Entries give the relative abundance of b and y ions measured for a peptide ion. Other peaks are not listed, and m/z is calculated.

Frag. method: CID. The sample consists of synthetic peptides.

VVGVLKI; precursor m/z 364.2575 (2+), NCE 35
132.10|3 y1
199.14|37 b2
256.17|1 b3
298.71|3 b6++
355.23|14 b4
373.28|6 y3
468.32|2 b5
472.35|1 y4
529.37|100 y5
596.41|8 b6
628.44|3 y6

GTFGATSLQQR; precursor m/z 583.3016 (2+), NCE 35
175.12|5 y1
303.18|25 y2
363.17|7 b4
402.22|1 y7++
431.24|58 y3
434.20|22 b5
504.27|88 y9++
535.25|20 b6
544.32|44 y4
554.79|2 y10++
622.28|7 b7
631.35|74 y5
732.40|100 y6
735.37|12 b8
803.44|21 y7
860.46|37 y8
863.43|11 b9
991.48|7 b10
1007.53|4 y9

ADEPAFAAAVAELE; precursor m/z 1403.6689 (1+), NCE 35
631.27|2 b6
702.31|5 b7
773.35|10 b8
844.38|14 b9
920.47|1 y9
943.45|48 b10
1014.49|32 b11
1088.56|7 y11
1143.53|61 b12
1217.60|2 y12
1256.62|100 b13

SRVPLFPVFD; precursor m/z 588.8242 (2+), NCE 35
244.14|2 b2
281.11|35 y2
343.21|6 b3
399.24|4 b7++
448.77|12 b8++
477.23|97 y4
522.31|100 b9++
545.31|3 y9++
553.35|13 b5
624.30|12 y5
700.41|93 b6
834.44|9 y7
896.54|56 b8
933.51|3 y8

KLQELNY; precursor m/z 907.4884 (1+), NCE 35
370.24|14 b3
409.21|3 y3
499.29|18 b4
612.37|100 b5
666.31|15 y5
726.41|66 b6
779.39|11 y6

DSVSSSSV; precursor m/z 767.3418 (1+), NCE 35
292.15|4 y3
302.13|6 b3
379.18|12 y4
389.17|19 b4
466.21|58 y5
476.20|17 b5
563.23|56 b6
565.28|32 y6
650.26|100 b7
652.31|5 y7

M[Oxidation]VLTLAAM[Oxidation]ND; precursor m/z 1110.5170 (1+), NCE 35
360.20|15 b3
395.12|7 y3
466.16|18 y4
537.20|37 y5
574.33|46 b5
645.36|81 b6
650.28|46 y6
716.40|47 b7
751.33|74 y7
863.44|82 b8
864.41|97 y8
963.48|3 y9
977.48|100 b9

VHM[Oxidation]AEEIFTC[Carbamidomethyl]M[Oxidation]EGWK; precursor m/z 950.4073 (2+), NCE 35
333.19|5 y2
384.17|15 b3
390.21|7 y3
455.21|7 b4
487.23|2 b8++
519.26|8 y4
584.25|25 b5
617.77|4 b10++
658.79|3 y10++
666.29|8 y5
691.28|5 b11++
713.29|18 b6
723.31|2 y11++
755.80|6 b12++
758.83|2 y12++
784.31|9 b13++
826.32|80 y6
832.34|6 y13++
877.35|22 b14++
900.87|44 y14++
927.37|92 y7
973.44|27 b8
1074.44|100 y8
1187.52|45 y9
1234.52|5 b10
1316.56|27 y10
1381.56|10 b11
1445.61|12 y11
1510.60|9 b12
1516.64|39 y12
1567.62|6 b13
1663.68|47 y13
1753.70|8 b14

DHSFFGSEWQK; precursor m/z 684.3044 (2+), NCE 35
253.09|52 b2
275.17|3 y2
340.13|14 b3
441.21|3 y7++
461.25|17 y3
487.19|11 b4
547.22|2 b9++
590.29|6 y4
626.79|47 y10++
634.26|23 b5
677.33|8 y5
691.28|3 b6
734.35|50 y6
778.32|5 b7
881.42|64 y7
907.36|14 b8
1028.48|76 y8
1093.44|8 b9
1115.52|100 y9
1221.50|14 b10

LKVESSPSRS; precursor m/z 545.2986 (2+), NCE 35
242.19|27 b2
341.25|15 b3
371.21|1 b7++
414.73|1 b8++
446.24|19 y4
470.30|9 b4
488.76|21 y9++
492.78|14 b9++
533.27|14 y5
557.33|2 b5
620.30|37 y6
644.36|7 b6
749.34|39 y7
848.41|100 y8

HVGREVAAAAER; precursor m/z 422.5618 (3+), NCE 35
147.58|4 b3++
175.12|8 y1
225.63|3 b4++
237.13|16 b2
259.14|2 y5++
290.15|4 b5++
294.66|2 y6++
304.16|2 y2
339.69|12 b6++
344.19|10 y7++
375.20|26 y3
408.71|24 y8++
410.72|21 b8++
446.24|22 y4
481.76|7 b10++
486.76|2 y9++
515.28|100 y10++
517.27|35 y5
546.28|8 b11++
564.81|70 y11++
588.31|7 y6
678.37|2 b6
687.38|3 y7
749.41|2 b7
816.42|1 y8